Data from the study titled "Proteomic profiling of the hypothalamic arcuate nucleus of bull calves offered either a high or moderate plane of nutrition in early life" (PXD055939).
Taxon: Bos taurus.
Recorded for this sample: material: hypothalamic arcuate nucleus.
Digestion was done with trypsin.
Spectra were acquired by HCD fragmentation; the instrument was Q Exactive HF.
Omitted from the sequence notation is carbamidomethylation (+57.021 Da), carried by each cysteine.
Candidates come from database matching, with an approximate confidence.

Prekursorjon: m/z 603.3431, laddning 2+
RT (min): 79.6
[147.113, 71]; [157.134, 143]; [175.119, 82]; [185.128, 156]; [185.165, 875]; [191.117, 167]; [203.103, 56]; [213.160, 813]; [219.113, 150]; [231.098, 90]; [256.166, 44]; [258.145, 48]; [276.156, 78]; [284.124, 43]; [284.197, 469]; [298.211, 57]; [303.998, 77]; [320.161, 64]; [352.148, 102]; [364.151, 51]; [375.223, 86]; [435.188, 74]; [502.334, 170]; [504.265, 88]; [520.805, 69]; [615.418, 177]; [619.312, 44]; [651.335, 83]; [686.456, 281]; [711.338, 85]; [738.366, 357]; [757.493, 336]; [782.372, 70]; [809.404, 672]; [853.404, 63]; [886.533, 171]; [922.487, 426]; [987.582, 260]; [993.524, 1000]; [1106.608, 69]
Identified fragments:
ion	m/z
y1	147.113
internal-LA-CO	157.134
internal-LA	185.128
a2	185.165
b2	213.160
internal-ALA	256.166
y2-H2O	258.145
y2	276.156
b3	284.197
internal-LAL	298.211
internal-SFE	364.151
y3	375.223
internal-ASFE	435.188
y4	504.265
y5	651.335
y6	738.366
y7	809.404
y8	922.487
y9	993.524
y10	1106.608
Call: VLALASFEVEK (almost certain)
PTMs: none | Monoisotopic mass: 1204.6703 Da | Cleavages seen: 10 of 10 | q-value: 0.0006 | Organism: Bos taurus | Measured neutral mass: 1204.672 Da | Order not fixed by the main ion series: none
Probably mixed in: FATEAAITILR (2+), giving y1 175.119, b2 219.113, b3 320.161, y4 502.334, y5 615.418, y6 686.456, y7 757.493, y8 886.533, y9 987.582